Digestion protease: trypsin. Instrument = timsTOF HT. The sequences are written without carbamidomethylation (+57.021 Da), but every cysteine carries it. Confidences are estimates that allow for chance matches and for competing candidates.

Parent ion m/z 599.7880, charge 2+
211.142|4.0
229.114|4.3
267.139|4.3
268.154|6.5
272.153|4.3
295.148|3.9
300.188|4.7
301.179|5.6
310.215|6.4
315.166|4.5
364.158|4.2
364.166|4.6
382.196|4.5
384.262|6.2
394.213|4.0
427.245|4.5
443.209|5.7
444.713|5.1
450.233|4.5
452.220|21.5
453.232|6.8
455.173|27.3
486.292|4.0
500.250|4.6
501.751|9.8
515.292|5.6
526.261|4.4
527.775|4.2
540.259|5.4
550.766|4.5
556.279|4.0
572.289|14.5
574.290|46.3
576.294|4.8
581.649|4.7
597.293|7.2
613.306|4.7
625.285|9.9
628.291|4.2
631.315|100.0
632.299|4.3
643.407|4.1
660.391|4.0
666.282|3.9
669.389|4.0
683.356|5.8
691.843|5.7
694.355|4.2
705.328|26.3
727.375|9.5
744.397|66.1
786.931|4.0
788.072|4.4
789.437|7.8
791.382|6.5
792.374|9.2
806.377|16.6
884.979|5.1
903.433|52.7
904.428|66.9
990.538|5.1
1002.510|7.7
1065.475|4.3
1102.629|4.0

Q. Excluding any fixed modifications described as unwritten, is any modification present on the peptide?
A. None to report.

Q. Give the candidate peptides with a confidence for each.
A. FFCLGPTNSR (prob. 0.99)

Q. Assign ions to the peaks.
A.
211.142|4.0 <none>
229.114|4.3 <none>
267.139|4.3 <none>
268.154|6.5 <none>
272.153|4.3 <none>
295.148|3.9 <b2>
300.188|4.7 <none>
301.179|5.6 <none>
310.215|6.4 <none>
315.166|4.5 <none>
364.158|4.2 <none>
364.166|4.6 <none>
382.196|4.5 <none>
384.262|6.2 <none>
394.213|4.0 <none>
427.245|4.5 <none>
443.209|5.7 <none>
444.713|5.1 <none>
450.233|4.5 <none>
452.220|21.5 <none>
453.232|6.8 <none>
455.173|27.3 <b3>
486.292|4.0 <none>
500.250|4.6 <none>
501.751|9.8 <none>
515.292|5.6 <none>
526.261|4.4 <y9(2+)>
527.775|4.2 <none>
540.259|5.4 <none>
550.766|4.5 <none>
556.279|4.0 <y5-H2O>
572.289|14.5 <none>
574.290|46.3 <y5>
576.294|4.8 <none>
581.649|4.7 <none>
597.293|7.2 <none>
613.306|4.7 <y6-H2O>
625.285|9.9 <b5>
628.291|4.2 <none>
631.315|100.0 <y6>
632.299|4.3 <none>
643.407|4.1 <none>
660.391|4.0 <none>
666.282|3.9 <none>
669.389|4.0 <none>
683.356|5.8 <none>
691.843|5.7 <none>
694.355|4.2 <none>
705.328|26.3 <none>
727.375|9.5 <y7-NH3>
744.397|66.1 <y7>
786.931|4.0 <none>
788.072|4.4 <none>
789.437|7.8 <none>
791.382|6.5 <none>
792.374|9.2 <none>
806.377|16.6 <none>
884.979|5.1 <none>
903.433|52.7 <none>
904.428|66.9 <y8>
990.538|5.1 <none>
1002.510|7.7 <none>
1065.475|4.3 <none>
1102.629|4.0 <none>

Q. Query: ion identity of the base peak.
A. m/z 631.315 represents y6, namely the last 6 residues (GPTNSR), charge 1+.

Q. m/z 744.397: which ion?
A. The identity of the m/z 744.397 peak is y7: the last 7 residues (LGPTNSR), charge 1+.

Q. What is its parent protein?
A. Phosphoenolpyruvate carboxykinase [GTP] (pckG, A0ABY6HWC6), residues 139 to 148.